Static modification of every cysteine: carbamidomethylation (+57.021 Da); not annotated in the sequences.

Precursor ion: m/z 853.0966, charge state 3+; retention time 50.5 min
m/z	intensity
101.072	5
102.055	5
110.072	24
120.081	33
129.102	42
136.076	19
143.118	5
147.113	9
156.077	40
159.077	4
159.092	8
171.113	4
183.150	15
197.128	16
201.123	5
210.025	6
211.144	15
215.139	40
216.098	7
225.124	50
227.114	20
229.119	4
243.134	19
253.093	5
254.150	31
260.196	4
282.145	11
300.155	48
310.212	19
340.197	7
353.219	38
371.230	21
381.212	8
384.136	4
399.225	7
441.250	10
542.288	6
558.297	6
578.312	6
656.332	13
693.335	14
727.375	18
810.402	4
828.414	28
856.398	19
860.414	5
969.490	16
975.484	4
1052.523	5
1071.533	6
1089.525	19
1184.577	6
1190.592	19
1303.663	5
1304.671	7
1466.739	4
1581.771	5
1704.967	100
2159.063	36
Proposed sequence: ELGVPIVMHDYLTGGFTANTTLAH, probability 99%
Molecular formula: C115H177N29O35S; Calculated monoisotopic mass: 2556.2683 Da; Precursor error: -0.1 ppm; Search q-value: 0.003; Observed mass: 2556.268 Da
Assigned peaks: [(102.06, "a1"), (110.07, "immonium H"), (120.08, "immonium F"), (136.08, "immonium Y"), (143.12, "internal-LG-CO"), (156.08, "y1"), (159.08, "internal-TG"), (171.11, "internal-LG"), (183.15, "internal-PI-CO"), (197.13, "internal-VP"), (211.14, "internal-PI"), (215.14, "a2"), (216.10, "internal-NT"), (225.12, "b2-H2O"), (227.11, "y2"), (243.13, "b2"), (253.09, "internal-HD"), (254.15, "internal-GVP"), (282.15, "b3-H2O"), (300.16, "b3"), (310.21, "internal-VPI"), (340.20, "y3"), (371.23, "a4"), (381.21, "b4-H2O"), (384.14, "internal-MHD"), (399.23, "b4"), (441.25, "y4"), (542.29, "y5"), (578.31, "internal-PIVMH"), (656.33, "y6"), (693.34, "internal-PIVMHD"), (727.38, "y7"), (810.40, "y8-H2O"), (828.41, "y8"), (975.48, "y9"), (1071.53, "y11-H2O"), (1089.53, "y11"), (1190.59, "y12"), (1303.66, "y13"), (1304.67, "y13 M+1"), (1466.74, "y14"), (1581.77, "y15"), (2159.06, "y20")]

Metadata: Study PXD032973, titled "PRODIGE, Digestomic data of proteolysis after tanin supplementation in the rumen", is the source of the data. Sampled organism(s): Medicago x varia. Proteins were digested with trypsin.